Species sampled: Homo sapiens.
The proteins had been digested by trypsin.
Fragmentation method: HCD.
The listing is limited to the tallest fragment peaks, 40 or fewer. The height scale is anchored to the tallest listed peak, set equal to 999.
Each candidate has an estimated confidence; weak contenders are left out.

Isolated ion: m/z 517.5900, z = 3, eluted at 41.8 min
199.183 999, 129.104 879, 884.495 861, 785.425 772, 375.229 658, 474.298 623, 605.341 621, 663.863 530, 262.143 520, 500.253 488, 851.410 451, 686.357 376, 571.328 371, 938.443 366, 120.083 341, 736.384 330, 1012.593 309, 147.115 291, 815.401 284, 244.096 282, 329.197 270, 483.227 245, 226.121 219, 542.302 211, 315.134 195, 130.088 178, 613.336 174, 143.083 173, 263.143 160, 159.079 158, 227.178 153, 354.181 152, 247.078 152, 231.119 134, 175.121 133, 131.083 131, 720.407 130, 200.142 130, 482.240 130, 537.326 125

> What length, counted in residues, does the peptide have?
The peptide is 13 residues long.

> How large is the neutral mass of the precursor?
1549.748 Da, where the mass equals 3 times (m/z − 1.00728).

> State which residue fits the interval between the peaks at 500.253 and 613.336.
The spacing comes out at 113.083. That corresponds to leucine or isoleucine (L/I), residue mass 113.084.

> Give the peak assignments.
y1 147.115, y2 262.143, y3 375.229, y4 474.298, y5 605.341, y6 736.384, y7 851.410, y8 938.443, b4 500.253, b5 613.336, b7 815.401, y1-H2O 129.104, y1-NH3 130.088, b2-NH3 226.121, b3-H2O 354.181, b4-H2O 482.240, b4-NH3 483.227, int MV 231.119, int DM 247.078

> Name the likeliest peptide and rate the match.
NKEQLSDMMVLDK - 90%

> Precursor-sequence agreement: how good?
From the calculated m/z, 517.5899, an error of +0.1 ppm follows.

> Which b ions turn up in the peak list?
b4, b5 and b7.

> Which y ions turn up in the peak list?
y1, y2, y3, y4, y5, y6, y7 and y8.